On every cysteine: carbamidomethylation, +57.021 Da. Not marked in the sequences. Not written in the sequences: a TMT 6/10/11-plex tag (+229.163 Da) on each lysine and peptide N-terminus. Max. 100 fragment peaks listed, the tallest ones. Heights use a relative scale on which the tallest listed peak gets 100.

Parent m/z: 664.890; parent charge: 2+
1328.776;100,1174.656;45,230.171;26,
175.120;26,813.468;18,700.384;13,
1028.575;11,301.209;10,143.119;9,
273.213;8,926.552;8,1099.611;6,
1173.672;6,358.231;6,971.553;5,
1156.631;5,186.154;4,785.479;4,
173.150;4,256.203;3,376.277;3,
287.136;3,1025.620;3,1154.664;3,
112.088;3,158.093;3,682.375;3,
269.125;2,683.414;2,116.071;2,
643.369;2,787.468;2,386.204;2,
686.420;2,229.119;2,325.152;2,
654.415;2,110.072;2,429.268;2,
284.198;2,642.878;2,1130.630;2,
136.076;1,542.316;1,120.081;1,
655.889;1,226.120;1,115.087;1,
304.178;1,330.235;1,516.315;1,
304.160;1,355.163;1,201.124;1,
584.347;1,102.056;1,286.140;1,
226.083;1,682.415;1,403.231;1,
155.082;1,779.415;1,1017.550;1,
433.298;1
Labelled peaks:
175.120: y_1 +R
304.160: y_2 +E
403.231: y_3 +V
516.315: y_4 +I
686.420: y_6 +GI
787.468: y_7 +T
971.553: y_9 +PS
1028.575: y_10 +G
301.209: b_1 +A
358.231: b_2 +G
542.316: b_4 +PS
643.369: b_5 +T
700.384: b_6 +G
813.468: b_7 +I
926.552: b_8 +I
1025.620: b_9 +V
1154.664: b_10 +E
158.093: y_1-NH3
287.136: y_2-NH3
386.204: y_3-NH3
682.375: b_6-H2O
273.213: a_1
330.235: a_2
655.889: p-H2O++
1328.776: p
284.198: int. GII
286.140: int. PST
102.056: imm(E)
112.088: imm(R-NH3)
230.171: intact tag
Likeliest peptide: AGPSTGIIVER
Posterior probability: 0.99
Modifications: only the fixed ones | Molecular formula: C55[13C]4H102N15[15N]O18 | Theoretical neutral mass: 1327.7663 Da | Intensity explained: 68% | Backbone bonds with an ion: 9 of 10 | Measured neutral mass: 1327.765 Da | Peptide ends: one end was not made by the enzyme

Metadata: The sample was prepared from Cupriavidus necator H16. Sample details: strain: H16; material: cells. enzyme=trypsin. MS used: Q Exactive. Peaks come from MaxQuant's processed lists, in which most multiply charged fragments are given as 1+.